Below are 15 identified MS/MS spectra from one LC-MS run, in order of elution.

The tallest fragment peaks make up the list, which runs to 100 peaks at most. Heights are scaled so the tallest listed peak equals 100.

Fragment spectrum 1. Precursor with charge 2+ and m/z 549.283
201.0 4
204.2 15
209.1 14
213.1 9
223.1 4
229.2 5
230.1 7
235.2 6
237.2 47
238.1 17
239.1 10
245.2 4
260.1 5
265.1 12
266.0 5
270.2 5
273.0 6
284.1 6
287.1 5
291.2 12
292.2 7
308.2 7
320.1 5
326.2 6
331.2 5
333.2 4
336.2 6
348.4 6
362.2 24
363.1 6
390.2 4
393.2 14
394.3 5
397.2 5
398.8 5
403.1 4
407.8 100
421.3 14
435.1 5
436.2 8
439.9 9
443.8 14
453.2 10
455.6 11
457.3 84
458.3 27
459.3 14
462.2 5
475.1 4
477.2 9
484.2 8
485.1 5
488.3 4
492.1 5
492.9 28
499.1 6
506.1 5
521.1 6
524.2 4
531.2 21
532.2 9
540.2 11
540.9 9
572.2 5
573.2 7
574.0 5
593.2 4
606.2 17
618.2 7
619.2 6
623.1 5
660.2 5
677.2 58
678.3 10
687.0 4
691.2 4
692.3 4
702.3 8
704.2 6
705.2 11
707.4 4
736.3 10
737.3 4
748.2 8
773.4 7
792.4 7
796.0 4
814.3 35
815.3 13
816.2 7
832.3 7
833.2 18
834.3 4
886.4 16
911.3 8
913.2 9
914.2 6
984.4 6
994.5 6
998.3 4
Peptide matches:
  IAVHAEDASGK (confidence 99%)
Annotated peaks: y8(2+) (407.8), y9(2+) (457.3), y7 (677.2), y8 (814.3), y10(2+) (492.9), y4 (362.2), y6 (606.2), y2 (204.2), a4 (393.2), b4 (421.3), y8 M+1 (815.3), y3 (291.2), p-H2O(2+) (540.2), y7 M+1 (678.3), b7 (736.3), y5 (477.2), y10 (984.4), y4 M+1 (363.1), b3 (284.1), b7 M+1 (737.3)

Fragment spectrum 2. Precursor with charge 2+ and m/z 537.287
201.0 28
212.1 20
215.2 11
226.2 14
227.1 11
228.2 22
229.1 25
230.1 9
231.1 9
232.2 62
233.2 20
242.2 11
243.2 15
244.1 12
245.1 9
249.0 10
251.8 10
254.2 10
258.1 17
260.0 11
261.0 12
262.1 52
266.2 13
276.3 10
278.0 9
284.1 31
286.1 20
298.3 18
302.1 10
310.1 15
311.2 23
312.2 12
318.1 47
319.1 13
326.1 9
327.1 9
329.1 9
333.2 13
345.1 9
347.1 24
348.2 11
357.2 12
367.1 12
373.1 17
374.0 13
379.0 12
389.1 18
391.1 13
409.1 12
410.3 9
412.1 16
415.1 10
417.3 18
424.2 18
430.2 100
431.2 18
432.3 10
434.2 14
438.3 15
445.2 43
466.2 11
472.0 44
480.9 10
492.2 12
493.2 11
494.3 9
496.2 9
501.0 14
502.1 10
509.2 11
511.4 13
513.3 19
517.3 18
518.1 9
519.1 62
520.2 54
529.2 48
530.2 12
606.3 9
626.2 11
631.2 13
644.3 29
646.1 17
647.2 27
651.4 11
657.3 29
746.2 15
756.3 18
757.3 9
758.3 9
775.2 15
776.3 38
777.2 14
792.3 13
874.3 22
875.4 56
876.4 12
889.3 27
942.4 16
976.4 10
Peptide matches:
  MGEVKVPADK (confidence 99%)
Annotated peaks: y4 (430.2), y2 (262.1), y5 (529.2), b3 (318.1), y9(2+) (472.0), b6 (644.3), y6 (657.3), y4 M+1 (431.2), y9 (942.4), y3 (333.2), y5 M+1 (530.2)

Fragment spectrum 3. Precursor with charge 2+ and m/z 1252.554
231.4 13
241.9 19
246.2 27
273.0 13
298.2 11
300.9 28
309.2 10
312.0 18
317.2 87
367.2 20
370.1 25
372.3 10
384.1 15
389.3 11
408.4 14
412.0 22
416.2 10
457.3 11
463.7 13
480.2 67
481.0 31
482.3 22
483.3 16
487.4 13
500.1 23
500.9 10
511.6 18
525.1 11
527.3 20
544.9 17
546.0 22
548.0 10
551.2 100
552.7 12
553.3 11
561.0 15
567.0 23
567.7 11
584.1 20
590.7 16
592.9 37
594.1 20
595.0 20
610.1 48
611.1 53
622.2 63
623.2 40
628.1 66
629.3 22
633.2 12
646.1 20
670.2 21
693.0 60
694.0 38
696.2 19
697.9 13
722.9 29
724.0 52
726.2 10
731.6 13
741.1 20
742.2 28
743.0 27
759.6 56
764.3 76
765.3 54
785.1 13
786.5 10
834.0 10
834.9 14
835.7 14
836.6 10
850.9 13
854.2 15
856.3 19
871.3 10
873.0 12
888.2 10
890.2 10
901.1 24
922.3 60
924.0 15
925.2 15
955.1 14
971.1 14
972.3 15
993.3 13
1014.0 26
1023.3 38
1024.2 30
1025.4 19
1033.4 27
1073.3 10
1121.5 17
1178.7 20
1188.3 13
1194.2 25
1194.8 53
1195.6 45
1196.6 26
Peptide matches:
  EEGNDTIMC[+57.0215]ASTGNTSAAAAAYAAR via the M+1 peak (confidence 95%)
Annotated peaks: y5 (551.2), y3 (317.2), y8 (764.3), y4 (480.2), b6-H2O (628.1), y6 (622.2), y7 (693.0), y10 (922.3), y11 (1023.3), y11 M+1 (1024.2), b7-NH3 (742.2), y2 (246.2), b4-H2O (412.0), b6 (646.1), b7-H2O (741.1), b10 (1121.5), b8 (890.2)

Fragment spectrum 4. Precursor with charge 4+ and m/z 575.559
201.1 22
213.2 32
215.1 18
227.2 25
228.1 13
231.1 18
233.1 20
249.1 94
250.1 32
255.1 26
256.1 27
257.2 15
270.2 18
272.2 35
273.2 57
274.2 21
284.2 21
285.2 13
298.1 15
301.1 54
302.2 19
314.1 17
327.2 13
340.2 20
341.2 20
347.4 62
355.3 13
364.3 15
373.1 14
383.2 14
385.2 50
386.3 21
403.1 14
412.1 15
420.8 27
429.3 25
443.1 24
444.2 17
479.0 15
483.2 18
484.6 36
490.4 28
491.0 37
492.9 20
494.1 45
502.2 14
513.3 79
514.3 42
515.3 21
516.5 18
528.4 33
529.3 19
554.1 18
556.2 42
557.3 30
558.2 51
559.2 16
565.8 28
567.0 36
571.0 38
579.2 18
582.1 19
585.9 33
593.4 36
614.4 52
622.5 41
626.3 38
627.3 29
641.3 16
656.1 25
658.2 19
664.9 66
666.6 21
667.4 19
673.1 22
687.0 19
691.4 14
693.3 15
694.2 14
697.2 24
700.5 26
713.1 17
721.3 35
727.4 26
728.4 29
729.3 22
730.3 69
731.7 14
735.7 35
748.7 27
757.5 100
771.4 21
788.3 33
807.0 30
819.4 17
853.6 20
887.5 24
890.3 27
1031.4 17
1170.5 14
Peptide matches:
  HYAALHYQAEGTDLTIKLPR via the M+2 peak (confidence 99%)
Annotated peaks: y4 (513.3), b6(2+) (347.4), a2 (273.2), b2 (301.1), b15(3+) (558.2), y3 (385.2), b5 (556.2), y5 (626.3), y2 (272.2), y13(2+) (721.3), b9(2+) (528.4), y7(2+) (420.8), y6 (727.4), y2-NH3 (255.1), b8(2+) (492.9), b6 (693.3), y6(2+) (364.3)

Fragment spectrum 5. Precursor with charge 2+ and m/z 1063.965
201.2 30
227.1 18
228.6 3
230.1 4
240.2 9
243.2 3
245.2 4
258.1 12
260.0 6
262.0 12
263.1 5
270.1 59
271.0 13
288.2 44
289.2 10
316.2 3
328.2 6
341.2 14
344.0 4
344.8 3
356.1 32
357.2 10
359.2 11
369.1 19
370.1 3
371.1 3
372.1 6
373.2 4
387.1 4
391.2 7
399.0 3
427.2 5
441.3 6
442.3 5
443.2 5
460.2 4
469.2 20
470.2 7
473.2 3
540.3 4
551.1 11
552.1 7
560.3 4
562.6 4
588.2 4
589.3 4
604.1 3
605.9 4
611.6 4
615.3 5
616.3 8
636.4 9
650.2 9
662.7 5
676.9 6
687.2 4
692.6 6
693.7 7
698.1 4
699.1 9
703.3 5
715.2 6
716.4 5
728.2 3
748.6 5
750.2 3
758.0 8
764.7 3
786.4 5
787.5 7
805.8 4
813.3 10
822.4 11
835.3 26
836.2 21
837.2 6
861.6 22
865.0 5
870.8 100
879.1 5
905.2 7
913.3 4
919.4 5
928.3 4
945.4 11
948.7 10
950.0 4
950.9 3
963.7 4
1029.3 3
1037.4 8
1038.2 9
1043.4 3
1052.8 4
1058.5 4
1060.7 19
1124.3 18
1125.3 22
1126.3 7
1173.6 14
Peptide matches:
  AESVPEELFSSDHFC[+57.0215]ESR via the M+1 peak (confidence 99%)
Annotated peaks: y14(2+) (870.8), b3-H2O (270.1), b3 (288.2), b2 (201.2), y6 (835.3), b4-H2O (369.1), y9 (1124.3), y2 (262.0), a4 (359.2), y4 (551.1), y10(2+) (636.4), y8 (1037.4), y3 (391.2), a3 (260.0), b4 (387.1), y5 (698.1), b4-H2O M+1 (370.1)

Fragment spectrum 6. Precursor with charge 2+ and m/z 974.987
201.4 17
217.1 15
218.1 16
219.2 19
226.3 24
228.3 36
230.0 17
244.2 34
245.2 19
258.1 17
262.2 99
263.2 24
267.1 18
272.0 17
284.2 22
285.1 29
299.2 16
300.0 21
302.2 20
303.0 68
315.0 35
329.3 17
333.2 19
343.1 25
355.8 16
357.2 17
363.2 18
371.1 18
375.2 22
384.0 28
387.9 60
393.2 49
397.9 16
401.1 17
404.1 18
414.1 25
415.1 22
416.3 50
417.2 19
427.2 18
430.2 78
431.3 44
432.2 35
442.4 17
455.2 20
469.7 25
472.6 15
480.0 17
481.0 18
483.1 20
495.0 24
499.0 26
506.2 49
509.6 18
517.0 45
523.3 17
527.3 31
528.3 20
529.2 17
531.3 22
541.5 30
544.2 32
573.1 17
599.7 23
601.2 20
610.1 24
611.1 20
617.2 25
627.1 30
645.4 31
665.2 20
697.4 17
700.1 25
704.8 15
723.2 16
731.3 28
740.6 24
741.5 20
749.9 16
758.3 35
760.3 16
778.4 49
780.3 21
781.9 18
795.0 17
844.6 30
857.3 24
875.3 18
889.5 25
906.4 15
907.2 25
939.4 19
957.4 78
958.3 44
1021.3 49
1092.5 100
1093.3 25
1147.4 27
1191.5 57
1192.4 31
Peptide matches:
  TSNITQLVADQSGQIMN[+0.9840]K (confidence 98%)
Annotated peaks: y10 (1092.5), y2 (262.2), b3 (303.0), y11 (1191.5), b4 (416.3), y4 (506.2), y9 (1021.3), y3 (393.2), y7 (778.4), b7 (758.3), y2-H2O (244.2), y11 M+1 (1192.4), b6 (645.4), b3-H2O (285.1), y10 M+1 (1093.3), a6 or y5-NH3 (617.2), b8 (857.3), y3-H2O (375.2), b4 M+1 (417.2), y7-H2O (760.3), y8 (906.4)

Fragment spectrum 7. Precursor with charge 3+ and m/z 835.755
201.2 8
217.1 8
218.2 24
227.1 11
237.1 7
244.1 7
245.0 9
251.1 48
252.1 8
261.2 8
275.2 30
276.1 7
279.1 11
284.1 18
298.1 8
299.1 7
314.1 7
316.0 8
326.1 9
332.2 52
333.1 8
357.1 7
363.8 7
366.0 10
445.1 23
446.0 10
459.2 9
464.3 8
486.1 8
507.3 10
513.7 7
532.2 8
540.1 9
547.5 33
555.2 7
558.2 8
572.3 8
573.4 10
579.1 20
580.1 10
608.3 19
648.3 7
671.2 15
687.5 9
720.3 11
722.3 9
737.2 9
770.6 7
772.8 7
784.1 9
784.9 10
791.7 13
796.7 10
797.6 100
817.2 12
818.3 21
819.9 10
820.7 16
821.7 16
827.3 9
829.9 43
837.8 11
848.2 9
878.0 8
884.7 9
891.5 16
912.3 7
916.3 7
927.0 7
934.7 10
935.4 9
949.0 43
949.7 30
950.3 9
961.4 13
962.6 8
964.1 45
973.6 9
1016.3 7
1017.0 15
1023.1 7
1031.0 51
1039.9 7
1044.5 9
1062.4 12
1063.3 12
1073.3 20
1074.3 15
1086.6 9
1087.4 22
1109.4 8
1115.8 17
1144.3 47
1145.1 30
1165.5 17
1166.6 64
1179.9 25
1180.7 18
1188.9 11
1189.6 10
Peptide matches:
  DYSGRPTALTYADRVTEYLGGAK via the M+1 peak (confidence 99%)
Annotated peaks: y4 (332.2), b18(2+) (1031.0), a2 (251.1), b21(2+) (1144.3), b17(2+) (949.0), y10(2+) (547.5), y3 (275.2), b22(2+) (1179.9), y2 (218.2), y5 (445.1), b5 (579.1), y6 (608.3), b20(2+) (1115.8), b9 (961.4), b10 (1062.4), b2 (279.1), y7-NH3 (720.3), b14(2+) (784.9), b5 M+1 (580.1), b3 (366.0), b16(2+) (884.7), y13(2+) (722.3), b10-H2O (1044.5), b9 M+1 (962.6), y4-H2O (314.1), a6 (648.3)

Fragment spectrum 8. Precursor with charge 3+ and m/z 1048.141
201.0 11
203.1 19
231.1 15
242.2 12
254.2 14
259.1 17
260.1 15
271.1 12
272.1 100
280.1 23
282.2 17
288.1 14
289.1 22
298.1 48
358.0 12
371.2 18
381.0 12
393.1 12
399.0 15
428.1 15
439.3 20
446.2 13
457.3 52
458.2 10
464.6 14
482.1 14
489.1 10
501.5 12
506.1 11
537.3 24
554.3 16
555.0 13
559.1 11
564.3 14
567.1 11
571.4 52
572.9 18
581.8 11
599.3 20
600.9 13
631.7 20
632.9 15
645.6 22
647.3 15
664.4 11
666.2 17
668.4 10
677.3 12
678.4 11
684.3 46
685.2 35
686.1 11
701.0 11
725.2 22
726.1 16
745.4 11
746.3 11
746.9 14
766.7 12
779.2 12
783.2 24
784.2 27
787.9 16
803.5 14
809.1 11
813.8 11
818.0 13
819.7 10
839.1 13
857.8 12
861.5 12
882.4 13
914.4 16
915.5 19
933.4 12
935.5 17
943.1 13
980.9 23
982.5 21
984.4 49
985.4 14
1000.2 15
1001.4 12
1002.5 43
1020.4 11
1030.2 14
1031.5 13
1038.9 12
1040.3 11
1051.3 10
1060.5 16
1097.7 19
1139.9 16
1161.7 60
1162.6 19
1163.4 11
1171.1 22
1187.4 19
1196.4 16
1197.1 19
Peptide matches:
  TTPVTWDM[+15.9949]NC[+57.0215]LEEVC[+57.0215]GAC[+57.0215]SMVINGKPR via the M+1 peak (confidence 98%)
Annotated peaks: y2 (272.1), y10 (1161.7), y5 (571.4), y4 (457.3), y9-NH3 (984.4), y6 (684.3), y20(2+) or b20-H2O(2+) (1171.1), b2 (203.1), y10 M+1 (1162.6), y19(2+) (1097.7), b3-H2O (282.2), y8 (914.4), y9-NH3 M+1 (985.4), y4 M+1 (458.2)

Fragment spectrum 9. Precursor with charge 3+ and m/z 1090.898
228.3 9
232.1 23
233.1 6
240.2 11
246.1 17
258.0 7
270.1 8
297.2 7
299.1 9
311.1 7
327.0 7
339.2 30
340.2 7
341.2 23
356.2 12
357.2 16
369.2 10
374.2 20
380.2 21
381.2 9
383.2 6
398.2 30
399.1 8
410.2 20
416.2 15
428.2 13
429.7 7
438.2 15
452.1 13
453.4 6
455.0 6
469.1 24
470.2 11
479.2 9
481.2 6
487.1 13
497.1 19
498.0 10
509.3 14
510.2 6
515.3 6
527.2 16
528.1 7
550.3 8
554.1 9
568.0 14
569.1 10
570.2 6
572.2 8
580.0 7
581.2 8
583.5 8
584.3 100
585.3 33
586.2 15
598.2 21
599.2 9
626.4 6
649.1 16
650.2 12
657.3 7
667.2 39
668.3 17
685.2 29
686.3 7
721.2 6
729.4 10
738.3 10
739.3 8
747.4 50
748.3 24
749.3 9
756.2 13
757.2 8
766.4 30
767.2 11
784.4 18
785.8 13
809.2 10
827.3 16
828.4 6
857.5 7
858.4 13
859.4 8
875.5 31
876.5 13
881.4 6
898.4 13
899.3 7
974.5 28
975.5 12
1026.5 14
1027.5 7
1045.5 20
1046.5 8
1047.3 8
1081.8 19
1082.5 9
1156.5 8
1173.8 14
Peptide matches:
  GTVSAVGLVPDQQESAAAQGTEQAVQYPLQVK via the M+1 peak (confidence 98%)
Annotated peaks: y5 (584.3), y6 (747.4), y5 M+1 (585.3), y7 (875.5), b9-H2O (766.4), b5-H2O (398.2), b8 (685.2), y8 (974.5), y6 M+1 (748.3), y3 (374.2), y9 (1045.5), b9 (784.4), y2 (246.1), b5 (416.2), y7(2+) (438.2), y7 M+1 (876.5), y7-NH3 (858.4), y3-H2O (356.2), y8 M+1 (975.5), b9-H2O M+1 (767.2), y6-H2O (729.4), b7 (572.2), b5-H2O M+1 (399.1), y7-NH3 M+1 (859.4), y9 M+1 (1046.5), b8 M+1 (686.3), b3 (258.0), b4-H2O (327.0), a8 (657.3), b10 (881.4), b6 (515.3)

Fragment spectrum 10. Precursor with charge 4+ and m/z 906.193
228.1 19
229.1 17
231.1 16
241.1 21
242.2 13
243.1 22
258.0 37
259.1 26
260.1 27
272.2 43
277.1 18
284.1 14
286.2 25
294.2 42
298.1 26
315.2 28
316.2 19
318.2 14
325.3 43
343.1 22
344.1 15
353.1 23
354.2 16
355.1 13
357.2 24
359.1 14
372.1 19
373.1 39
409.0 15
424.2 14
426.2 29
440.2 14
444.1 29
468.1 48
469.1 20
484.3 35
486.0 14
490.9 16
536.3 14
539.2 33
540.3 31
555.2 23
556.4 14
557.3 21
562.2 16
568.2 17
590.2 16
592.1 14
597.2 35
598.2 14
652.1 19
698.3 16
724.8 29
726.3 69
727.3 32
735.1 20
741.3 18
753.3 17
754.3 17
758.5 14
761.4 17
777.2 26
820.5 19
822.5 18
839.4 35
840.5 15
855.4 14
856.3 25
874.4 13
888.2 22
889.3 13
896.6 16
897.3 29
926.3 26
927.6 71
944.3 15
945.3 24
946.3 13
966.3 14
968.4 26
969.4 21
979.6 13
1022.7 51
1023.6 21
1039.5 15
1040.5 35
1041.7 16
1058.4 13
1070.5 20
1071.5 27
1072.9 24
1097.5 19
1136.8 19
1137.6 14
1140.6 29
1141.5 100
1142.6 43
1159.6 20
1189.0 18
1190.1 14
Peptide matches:
  RDIVLELEEM[+15.9949]GFEIEASHHEVAPGQHEIDFK via the M+1 peak (confidence 95%)
  RDIVLELEEM[+15.9949]GFEIEASHHEVAPGQ[+0.9840]HEIDFK (confidence 5%)
The 1 Da shift has two readings: isotope or deamidation.
Annotated peaks for the leading candidate: y10 (1141.5), b6 (726.3), y18(2+) (1022.7), b2 (272.2), y10 M+1 (1142.6), y2 (294.2), b4 (484.3), b5 (597.2), b7 (839.4), b6 M+1 (727.3), b12(2+) (724.8), b8 (968.4), a3 (357.2), y9 (1070.5), b9 (1097.5), y21(2+) (1189.0), y2-NH3 (277.1), y14(2+) or b7-NH3 (822.5), b7 M+1 (840.5), b5 M+1 (598.2)

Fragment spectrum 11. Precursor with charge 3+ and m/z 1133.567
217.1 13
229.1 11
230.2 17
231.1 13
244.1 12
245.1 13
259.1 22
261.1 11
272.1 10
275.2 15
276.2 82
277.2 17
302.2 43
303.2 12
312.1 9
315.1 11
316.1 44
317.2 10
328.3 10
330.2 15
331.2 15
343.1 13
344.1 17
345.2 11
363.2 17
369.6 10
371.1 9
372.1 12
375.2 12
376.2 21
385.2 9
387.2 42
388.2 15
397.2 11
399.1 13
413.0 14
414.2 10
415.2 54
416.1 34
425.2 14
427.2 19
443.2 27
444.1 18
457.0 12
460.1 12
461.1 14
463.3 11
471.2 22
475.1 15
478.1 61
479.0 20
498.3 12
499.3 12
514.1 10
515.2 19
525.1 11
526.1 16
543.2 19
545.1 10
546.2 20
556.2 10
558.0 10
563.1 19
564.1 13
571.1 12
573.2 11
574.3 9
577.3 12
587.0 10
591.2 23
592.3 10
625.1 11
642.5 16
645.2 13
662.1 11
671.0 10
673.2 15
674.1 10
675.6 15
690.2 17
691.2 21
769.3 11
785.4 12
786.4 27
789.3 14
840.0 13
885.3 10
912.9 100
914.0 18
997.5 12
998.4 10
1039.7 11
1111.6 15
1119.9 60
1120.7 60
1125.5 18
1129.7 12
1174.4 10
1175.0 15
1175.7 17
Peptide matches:
  FQSDIVVGDAQPFGIPSAYGGPHC[+57.0215]GFFAVTKK via the M+1 peak (confidence 90%)
Annotated peaks: y17(2+) (912.9), b2 (276.2), b4 (478.1), y21(2+) (1119.9), b5 (591.2), y3 (376.2), b4 M+1 (479.0), b6 (690.2), b3 (363.2), y2 (275.2), b6-NH3 (673.2), b7 (789.3), b4-NH3 (461.1), b4-H2O (460.1), b5-H2O (573.2), b5 M+1 (592.3)

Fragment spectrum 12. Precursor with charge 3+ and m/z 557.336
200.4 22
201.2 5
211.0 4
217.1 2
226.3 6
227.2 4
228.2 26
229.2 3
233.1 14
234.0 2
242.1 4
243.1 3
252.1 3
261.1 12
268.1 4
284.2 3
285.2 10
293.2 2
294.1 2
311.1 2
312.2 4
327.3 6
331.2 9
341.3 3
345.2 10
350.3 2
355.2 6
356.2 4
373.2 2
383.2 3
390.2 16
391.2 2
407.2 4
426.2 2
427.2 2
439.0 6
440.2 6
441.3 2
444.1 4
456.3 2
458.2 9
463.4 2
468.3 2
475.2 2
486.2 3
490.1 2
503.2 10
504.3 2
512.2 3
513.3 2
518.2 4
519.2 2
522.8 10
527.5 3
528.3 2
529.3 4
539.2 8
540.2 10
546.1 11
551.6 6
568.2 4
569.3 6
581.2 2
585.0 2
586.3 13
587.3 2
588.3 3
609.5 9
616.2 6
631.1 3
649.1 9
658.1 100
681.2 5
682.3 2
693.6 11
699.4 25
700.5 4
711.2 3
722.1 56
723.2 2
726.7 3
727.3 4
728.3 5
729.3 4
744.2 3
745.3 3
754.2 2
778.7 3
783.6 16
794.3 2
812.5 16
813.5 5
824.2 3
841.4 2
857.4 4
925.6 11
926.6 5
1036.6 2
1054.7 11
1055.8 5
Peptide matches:
  NLGAPYELLLQIK[+70.0419]K (confidence 85%)
Annotated peaks: y10(2+) (658.1), y12(2+) (722.1), b2 (228.2), y5 (699.4), y6 (812.5), y4 (586.3), y8 (1054.7), y7 (925.6), y11(2+) (693.6), b3 (285.2), y2 (345.2), y9(2+) (609.5), y10-H2O(2+) (649.1), y3 (458.2), b6 (616.2), y6 M+1 (813.5), y7 M+1 (926.6), y8 M+1 (1055.8), y5 M+1 (700.5), b2-NH3 (211.0), b7 (745.3), y4 M+1 (587.3)

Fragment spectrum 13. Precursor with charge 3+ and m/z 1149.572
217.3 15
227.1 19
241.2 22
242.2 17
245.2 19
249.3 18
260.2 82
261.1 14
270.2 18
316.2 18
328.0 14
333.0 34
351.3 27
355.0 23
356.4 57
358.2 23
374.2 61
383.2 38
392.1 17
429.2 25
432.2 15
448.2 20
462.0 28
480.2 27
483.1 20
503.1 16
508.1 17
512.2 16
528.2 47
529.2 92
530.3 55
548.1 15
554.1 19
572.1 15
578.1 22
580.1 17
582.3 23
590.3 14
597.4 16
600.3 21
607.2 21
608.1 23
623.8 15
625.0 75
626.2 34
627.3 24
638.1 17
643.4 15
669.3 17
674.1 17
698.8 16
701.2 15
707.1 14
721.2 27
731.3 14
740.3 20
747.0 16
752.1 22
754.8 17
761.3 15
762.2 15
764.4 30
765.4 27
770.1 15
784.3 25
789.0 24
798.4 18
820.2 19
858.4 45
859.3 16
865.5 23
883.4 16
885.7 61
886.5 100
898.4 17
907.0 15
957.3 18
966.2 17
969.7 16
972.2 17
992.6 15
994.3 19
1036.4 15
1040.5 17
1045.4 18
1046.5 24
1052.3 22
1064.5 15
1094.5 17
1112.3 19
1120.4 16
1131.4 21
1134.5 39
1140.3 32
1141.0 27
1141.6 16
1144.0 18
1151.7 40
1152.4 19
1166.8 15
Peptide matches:
  EEDFGKPFIAVC[+57.0215]NSYIDIVPGHVHLQEFGK via the M+1 peak (confidence 90%)
  EEDFGKPFIAVC[+57.0215]N[+0.9840]SYIDIVPGHVHLQEFGK (confidence 5%)
The 1 Da shift has two readings: isotope or deamidation.
Annotated peaks for the leading candidate: y11(2+) (625.0), b3 (374.2), y7 (858.4), y10 (1151.7), b10 (1134.5), y6 (721.2), y3 (351.3), y4 (480.2), b5 (578.1), y9 (1094.5), y7 M+1 (859.3), y5-H2O (590.3)

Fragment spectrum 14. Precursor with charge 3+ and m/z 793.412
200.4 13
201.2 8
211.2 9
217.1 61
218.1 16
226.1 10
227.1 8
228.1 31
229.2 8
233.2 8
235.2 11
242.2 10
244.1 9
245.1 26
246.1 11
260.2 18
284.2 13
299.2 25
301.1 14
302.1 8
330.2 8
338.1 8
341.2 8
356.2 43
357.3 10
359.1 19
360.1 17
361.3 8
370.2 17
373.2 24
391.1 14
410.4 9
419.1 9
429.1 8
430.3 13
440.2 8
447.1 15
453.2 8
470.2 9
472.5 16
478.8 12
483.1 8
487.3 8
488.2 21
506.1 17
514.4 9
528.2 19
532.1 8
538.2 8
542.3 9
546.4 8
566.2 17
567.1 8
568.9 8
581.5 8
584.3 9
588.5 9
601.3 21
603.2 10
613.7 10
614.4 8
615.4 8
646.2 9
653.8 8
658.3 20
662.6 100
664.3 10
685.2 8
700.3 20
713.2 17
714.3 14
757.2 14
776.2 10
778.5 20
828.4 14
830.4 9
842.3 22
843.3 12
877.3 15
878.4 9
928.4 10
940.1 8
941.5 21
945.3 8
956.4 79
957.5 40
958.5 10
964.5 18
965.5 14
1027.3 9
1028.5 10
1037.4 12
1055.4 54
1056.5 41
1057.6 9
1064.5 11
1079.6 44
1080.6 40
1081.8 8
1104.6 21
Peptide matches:
  AFHPIFENVPFN[+0.9840]SVNSFAVLK (confidence 90%)
Annotated peaks: y12(2+) (662.6), b8 (956.4), b9 (1055.4), y10 (1079.6), b3 (356.2), b9 M+1 (1056.5), b8 M+1 (957.5), b7 (842.3), y7 (778.5), y3 (359.1), y9 (964.5), y2 (260.2), b6 (713.2), b5 (566.2), y8 (877.3), y9 M+1 (965.5), y4 (430.3), b7 M+1 (843.3), b8(2+) (478.8), b3 M+1 (357.3), y6 (664.3), y2-H2O (242.2), y8 M+1 (878.4), y3-H2O (341.2), b5 M+1 (567.1), b3-H2O (338.1), b4 (453.2), y9(2+) (483.1), a6 (685.2)

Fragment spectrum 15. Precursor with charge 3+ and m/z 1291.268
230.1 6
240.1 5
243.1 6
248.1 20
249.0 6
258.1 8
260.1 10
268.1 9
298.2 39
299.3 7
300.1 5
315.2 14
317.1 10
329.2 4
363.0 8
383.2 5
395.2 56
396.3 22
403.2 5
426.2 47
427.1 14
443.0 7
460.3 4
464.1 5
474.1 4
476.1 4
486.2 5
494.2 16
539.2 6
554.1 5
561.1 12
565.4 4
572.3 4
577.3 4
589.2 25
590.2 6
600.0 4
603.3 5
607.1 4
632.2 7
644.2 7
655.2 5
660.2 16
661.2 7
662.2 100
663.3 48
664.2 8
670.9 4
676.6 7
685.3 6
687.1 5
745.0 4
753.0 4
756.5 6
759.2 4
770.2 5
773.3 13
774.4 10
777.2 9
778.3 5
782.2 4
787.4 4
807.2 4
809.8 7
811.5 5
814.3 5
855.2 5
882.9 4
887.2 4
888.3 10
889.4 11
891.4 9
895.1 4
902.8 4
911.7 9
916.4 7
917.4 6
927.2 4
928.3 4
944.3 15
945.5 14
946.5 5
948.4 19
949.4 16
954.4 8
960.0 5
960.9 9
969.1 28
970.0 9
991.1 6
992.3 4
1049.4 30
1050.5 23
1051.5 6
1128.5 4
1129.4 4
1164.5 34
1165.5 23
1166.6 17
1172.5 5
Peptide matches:
  MQGYDVLHPM[+15.9949]GWDAFGLPAEQYALDTGNDPAVFTK via the M+1 peak (confidence 95%)
Annotated peaks: y6 (662.2), y3 (395.2), y6 M+1 (663.3), b5(2+) (298.2), y11 (1164.5), y10 (1049.4), y18(2+) (969.1), y11 M+1 (1165.5), y10 M+1 (1050.5), y2 (248.1), y9 (948.4), y4 (494.2), b8 (944.3), b3 (317.1), b2 (260.1), y7 (777.2), y8 (891.4), y2-H2O (230.1), y7 M+1 (778.3), b7 (807.2)

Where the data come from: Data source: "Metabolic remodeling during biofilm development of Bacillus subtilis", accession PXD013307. This sample is of Bacillus subtilis subsp. subtilis NCIB 3610 = ATCC 6051 = DSM 10 origin. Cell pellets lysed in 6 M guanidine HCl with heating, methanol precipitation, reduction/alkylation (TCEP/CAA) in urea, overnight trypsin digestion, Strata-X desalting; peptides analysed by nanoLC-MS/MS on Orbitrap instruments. Conditions of this sample: strain: NCIB 3610; material: pellicle biofilm cells; time: 32 h. The digest was prepared with trypsin. The peptide ions were fragmented by HCD. Expect fragment mass errors of up to 0.5 m/z.